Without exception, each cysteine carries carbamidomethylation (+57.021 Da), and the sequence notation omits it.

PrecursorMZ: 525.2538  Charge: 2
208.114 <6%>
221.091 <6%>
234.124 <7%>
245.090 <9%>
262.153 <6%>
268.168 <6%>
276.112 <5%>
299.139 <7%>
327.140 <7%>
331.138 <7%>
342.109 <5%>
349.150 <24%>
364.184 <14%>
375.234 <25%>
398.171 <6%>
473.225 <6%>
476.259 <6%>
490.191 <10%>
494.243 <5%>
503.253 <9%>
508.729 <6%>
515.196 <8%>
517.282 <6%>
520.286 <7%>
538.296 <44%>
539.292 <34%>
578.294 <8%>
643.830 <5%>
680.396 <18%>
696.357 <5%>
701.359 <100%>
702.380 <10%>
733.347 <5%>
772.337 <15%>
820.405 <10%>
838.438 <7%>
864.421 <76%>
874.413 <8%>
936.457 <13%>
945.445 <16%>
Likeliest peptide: NAYYYLSR
Confidence in the match: 99%
Precursor mass error: -4.5 ppm
Explained intensity: 54%
Backbone bonds with an ion: 5 of 7
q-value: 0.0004
Source protein: Uncharacterized plasma membrane protein YNL194C (YNL194C, P40169)
Order taken from the database: N1-A2, S7-R8
Peaks accounted for:
- y2, 262.153
- y3, 375.234
- y4, 538.296
- y5, 701.359
- y6, 864.421
- b3, 349.150
- y4-H2O, 520.286
- b3-H2O, 331.138
- int. YLS, 364.184
- int. AYY, 398.171

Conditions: Species sampled: Saccharomyces cerevisiae. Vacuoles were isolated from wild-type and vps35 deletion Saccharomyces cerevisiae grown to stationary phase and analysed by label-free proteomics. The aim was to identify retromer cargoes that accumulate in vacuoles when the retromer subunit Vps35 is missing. Proteins were subjected to digestion with trypsin. MS/MS acquired on timsTOF Pro.